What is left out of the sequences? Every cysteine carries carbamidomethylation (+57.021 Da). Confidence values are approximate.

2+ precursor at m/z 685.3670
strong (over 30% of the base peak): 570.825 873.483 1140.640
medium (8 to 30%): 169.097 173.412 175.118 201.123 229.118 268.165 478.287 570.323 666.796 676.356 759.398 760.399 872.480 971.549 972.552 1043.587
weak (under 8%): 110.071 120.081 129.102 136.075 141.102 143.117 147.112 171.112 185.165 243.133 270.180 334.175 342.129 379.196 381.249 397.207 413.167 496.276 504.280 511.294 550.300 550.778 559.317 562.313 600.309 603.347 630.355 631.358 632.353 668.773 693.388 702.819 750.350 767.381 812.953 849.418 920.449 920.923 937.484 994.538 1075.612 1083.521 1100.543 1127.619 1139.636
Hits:
  GIVYAVSSDRFR: near certain, 99%
Modified residues: none | Formula: C61H96N18O18 | Theoretical neutral mass: 1368.7150 Da | Precursor mass error: +3.2 ppm | Explained intensity: 19% | Bond coverage: 7 of 11 | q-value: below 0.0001 | Measured neutral mass: 1368.719 Da
Fragment ions: 120.081 (imm F); 136.075 (imm Y); 143.117 (a2); 171.112 (b2); 175.118 (y1); 270.180 (b3); 478.287 (y3); 504.280 (b5); 550.778 (y9^2); 600.309 (y10^2); 603.347 (b6); 676.356 (p-H2O^2); 750.350 (y6-NH3); 759.398 (b8-H2O); 767.381 (y6); 849.418 (y7-NH3); 920.449 (y8-NH3); 937.484 (y8); 1083.521 (y9-NH3); 1100.543 (y9)
Probably mixed in: VEPAVIEAQNAVK, 2+, precursor 684.38. Ions: 147.112 (y1); 229.118 (b2); 397.207 (b4); 496.276 (b5); 559.317 (y5); 630.355 (y6); 872.480 (y8); 971.549 (y9); 1139.636 (y11)

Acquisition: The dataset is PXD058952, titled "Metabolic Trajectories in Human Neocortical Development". Taxon: Homo sapiens. The protein sample was treated with trypsin for digestion. Instrument = Orbitrap Fusion; fragmentation = HCD.